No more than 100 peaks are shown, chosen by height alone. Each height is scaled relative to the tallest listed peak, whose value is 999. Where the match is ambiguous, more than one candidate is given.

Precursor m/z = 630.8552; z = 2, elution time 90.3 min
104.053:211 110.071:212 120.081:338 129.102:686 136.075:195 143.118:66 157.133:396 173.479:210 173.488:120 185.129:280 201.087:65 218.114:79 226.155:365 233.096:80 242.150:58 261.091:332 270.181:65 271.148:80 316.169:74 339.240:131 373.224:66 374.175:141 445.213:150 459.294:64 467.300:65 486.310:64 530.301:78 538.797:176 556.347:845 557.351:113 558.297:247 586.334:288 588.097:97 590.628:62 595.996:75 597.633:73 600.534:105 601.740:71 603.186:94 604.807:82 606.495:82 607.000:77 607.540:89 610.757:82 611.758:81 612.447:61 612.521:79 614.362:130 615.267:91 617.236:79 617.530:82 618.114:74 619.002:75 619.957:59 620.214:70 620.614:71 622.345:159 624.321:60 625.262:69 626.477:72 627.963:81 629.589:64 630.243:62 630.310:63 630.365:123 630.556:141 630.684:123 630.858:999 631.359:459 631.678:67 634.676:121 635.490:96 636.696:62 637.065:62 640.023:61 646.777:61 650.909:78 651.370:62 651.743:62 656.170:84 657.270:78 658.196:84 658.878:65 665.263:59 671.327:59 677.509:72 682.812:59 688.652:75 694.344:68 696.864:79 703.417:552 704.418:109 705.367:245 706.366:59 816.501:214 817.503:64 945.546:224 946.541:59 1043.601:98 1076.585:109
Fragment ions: 218.114 -> y2 | 459.294 -> y4 | 556.347 -> y5 | 703.417 -> y6 | 816.501 -> y7 | 945.546 -> y8 | 1076.585 -> y9 | 538.797 -> y9^2 | 185.129 -> b2 | 316.169 -> b3 | 445.213 -> b4 | 558.297 -> b5 | 705.367 -> b6 | 1043.601 -> b9 | 586.334 -> b10^2 | 201.087 -> y2-NH3 | 157.133 -> a2 | 530.301 -> a5 | 622.345 -> parent-NH3^2 | 630.858 -> parent^2 | 339.240 -> int PKL | 373.224 -> int FPK | 374.175 -> int LME | 467.300 -> int PKLQ | 486.310 -> int LFPK | 104.053 -> imm M | 120.081 -> imm F | 557.351 -> y5+i | 631.359 -> parent^2+i | 704.418 -> y6+i | 706.366 -> b6+i | 817.503 -> y7+i | 946.541 -> y8+i
First choice: ALMELFPKLQA, 99%
Chemical formula: C59H97N13O15S
Monoisotopic mass: 1259.6948 Da
Precursor mass error: +0.8 ppm
Share of listed intensity explained: 52%
Species: Homo sapiens

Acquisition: The origin of the sample is Homo sapiens. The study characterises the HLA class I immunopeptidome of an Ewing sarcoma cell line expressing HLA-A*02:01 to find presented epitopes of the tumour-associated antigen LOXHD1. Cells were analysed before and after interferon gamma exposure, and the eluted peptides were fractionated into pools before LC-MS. Sample details: run type: fraction series; strain: SK-N-MC expressing HLA-A*02:01; material: cells; health: Ewing sarcoma; treatment: interferon gamma; dose: 100 IU/mL; time: 24 h; extract: HLA class I peptides (bb7.2 immunoprecipitation); fraction: 6. Enzyme field: none; sample not digested. Spectra were acquired by HCD fragmentation; the instrument was Orbitrap Fusion.